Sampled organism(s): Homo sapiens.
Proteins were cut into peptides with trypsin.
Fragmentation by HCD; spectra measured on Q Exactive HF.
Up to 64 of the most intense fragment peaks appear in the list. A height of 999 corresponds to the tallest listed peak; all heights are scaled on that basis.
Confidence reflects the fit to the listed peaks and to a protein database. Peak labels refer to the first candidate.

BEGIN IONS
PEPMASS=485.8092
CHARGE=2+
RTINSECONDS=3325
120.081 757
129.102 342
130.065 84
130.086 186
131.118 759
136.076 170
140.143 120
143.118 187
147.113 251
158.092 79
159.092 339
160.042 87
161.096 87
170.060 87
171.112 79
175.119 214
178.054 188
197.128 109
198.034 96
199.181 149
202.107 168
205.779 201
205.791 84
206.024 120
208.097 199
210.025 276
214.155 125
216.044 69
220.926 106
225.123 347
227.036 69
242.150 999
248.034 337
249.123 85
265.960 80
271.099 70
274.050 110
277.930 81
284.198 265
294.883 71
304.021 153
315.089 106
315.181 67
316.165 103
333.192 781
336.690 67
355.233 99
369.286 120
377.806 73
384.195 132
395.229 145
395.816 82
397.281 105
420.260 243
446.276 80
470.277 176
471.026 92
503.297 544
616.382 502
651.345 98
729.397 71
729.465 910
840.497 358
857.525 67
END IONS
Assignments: 147.113 = y1 +K, 333.192 = y2 +W, 446.276 = y3 +L, 503.297 = y4 +G, 616.382 = y5 +I, 729.465 = y6 +I, 857.525 = y7 +Q, 242.150 = b2 +LQ, 355.233 = b3 +I, 129.102 = y1-H2O, 130.086 = y1-NH3, 315.181 = y2-H2O, 316.165 = y2-NH3, 840.497 = y7-NH3, 225.123 = b2-NH3, 214.155 = a2, 143.118 = int IG-CO, 171.112 = int IG, 284.198 = int IIG, 397.281 = int IIGL, 470.277 = int IGLW, 159.092 = immonium W
Top hit: LQIIGLWK [99%]
Formula: C48H79N11O10; Precursor error: +2.8 ppm; Intensity explained: 52%; Protein: NACHT, LRR and PYD domains-containing protein 5 (NLRP5, P59047); Position in protein: 1153-1160; Organism: Homo sapiens; Measured neutral mass: 969.604 Da; Residues the ladder does not order: none